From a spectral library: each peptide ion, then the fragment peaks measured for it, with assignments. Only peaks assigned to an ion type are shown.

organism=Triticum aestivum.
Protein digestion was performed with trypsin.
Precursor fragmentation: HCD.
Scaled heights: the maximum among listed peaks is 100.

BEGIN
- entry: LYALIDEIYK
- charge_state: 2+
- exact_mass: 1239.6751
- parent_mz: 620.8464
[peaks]
(129.10,12.21) [y1-18],
(130.09,5.27) [y1-17],
(136.08,100.00) [immonium Y],
(147.11,10.32) [y1],
(157.13,7.41) [int AL-28],
(185.13,6.14) [int AL],
(199.18,2.22) [int LI-28],
(207.11,5.41) [int YA-28],
(215.14,2.81) [int EI-28],
(227.18,2.73) [int LI],
(229.12,5.71) [int ID],
(235.11,6.70) [int YA],
(243.13,2.66) [int EI],
(245.08,6.29) [int DE],
(249.16,76.27) [a2],
(277.16,37.72) [b2],
(292.17,2.72) [y2-18],
(298.21,3.15) [int ALI],
(310.18,18.62) [y2],
(342.20,3.84) [int LID],
(348.19,17.97) [b3],
(358.16,20.26) [int IDE],
(413.24,4.73) [int ALID],
(423.26,6.77) [y3],
(471.25,11.19) [int LIDE],
(534.29,2.16) [y4-18],
(552.31,8.13) [y4],
(667.33,13.71) [y5],
(780.42,18.05) [y6],
(893.50,14.87) [y7],
(964.54,33.35) [y8]
END
Reliability: confident, 99%

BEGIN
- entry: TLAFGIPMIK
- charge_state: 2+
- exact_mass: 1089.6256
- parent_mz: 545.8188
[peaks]
(120.08,8.00) [immonium F],
(129.10,2.72) [y1-18],
(130.09,2.07) [y1-17],
(147.11,4.51) [y1],
(157.13,1.41) [int LA-28],
(185.13,1.48) [int LA],
(187.14,100.00) [a2],
(191.12,5.30) [int AF-28],
(201.11,4.14) [int PM-28],
(215.14,34.89) [b2],
(219.11,3.22) [int AF],
(229.10,17.29) [int PM],
(242.19,1.23) [y2-18],
(260.20,10.47) [y2],
(268.17,1.99) [b3-18],
(276.13,8.24) [int AFG],
(286.18,6.52) [b3],
(342.19,8.81) [int IPM],
(389.22,1.58) [int LAFG],
(391.24,2.54) [y3],
(399.21,1.13) [int GIPM],
(470.28,1.41) [y4-18],
(488.29,54.69) [y4],
(601.38,1.62) [y5],
(658.40,10.06) [y6],
(805.47,9.38) [y7],
(876.50,14.00) [y8]
END
Reliability: confident, 99%

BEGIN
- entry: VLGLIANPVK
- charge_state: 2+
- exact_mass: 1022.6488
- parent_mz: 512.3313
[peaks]
(129.10,20.65) [y1-18],
(130.09,15.96) [y1-17],
(143.12,7.86) [int LG-28],
(147.11,28.91) [y1],
(169.13,6.34) [int PV-28],
(171.11,7.39) [int LG],
(185.17,100.00) [a2],
(197.13,10.43) [int PV],
(213.16,29.05) [b2],
(246.18,4.41) [y2],
(270.18,24.84) [b3],
(283.14,4.51) [int ANP],
(284.20,11.56) [int LGL],
(299.17,3.46) [int IAN],
(311.17,4.28) [int NPV],
(343.23,49.49) [y3],
(440.25,9.60) [y4-17],
(457.28,16.70) [y4],
(528.32,24.79) [y5],
(641.40,27.52) [y6],
(754.48,6.24) [y7],
(811.51,73.46) [y8]
END
Reliability: confident, 99%